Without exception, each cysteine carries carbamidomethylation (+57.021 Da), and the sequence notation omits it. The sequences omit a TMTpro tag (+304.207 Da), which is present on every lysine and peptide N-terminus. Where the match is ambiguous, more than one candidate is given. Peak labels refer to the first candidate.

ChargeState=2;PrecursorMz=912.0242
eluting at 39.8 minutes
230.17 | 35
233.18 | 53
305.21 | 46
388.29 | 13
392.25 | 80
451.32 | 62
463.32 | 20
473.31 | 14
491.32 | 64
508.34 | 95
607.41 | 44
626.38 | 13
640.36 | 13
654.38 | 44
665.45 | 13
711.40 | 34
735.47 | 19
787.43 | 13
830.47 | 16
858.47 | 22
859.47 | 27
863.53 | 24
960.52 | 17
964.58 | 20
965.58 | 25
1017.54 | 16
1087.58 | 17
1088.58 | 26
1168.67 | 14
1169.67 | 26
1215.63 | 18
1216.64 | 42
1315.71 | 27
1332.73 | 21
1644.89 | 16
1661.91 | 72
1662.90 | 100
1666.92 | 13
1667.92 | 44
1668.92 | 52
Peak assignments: 451.32 y1; 305.21 cleaved tag; 640.36 b3; 787.43 b4; 665.45 y3
Candidates:
* TYAFFSHTIK (very likely)
Modifications: only the fixed ones; Chemical formula: C75[13C]14H133N15[15N]4O21; Calculated monoisotopic mass: 1822.0275 Da; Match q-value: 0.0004; Species: Homo sapiens; Stretches of unproven order: T1-A3, F5-H7, T8-I9

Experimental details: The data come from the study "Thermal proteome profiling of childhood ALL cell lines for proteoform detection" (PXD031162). The material is from Homo sapiens. Conditions of this sample: material: cells; health: childhood B cell precursor acute lymphoblastic leukemia; extract: soluble protein after heat treatment; fraction: 56. Digestion enzyme: trypsin. The mass spectrometer used was Q Exactive HF, with HCD as the fragmentation method.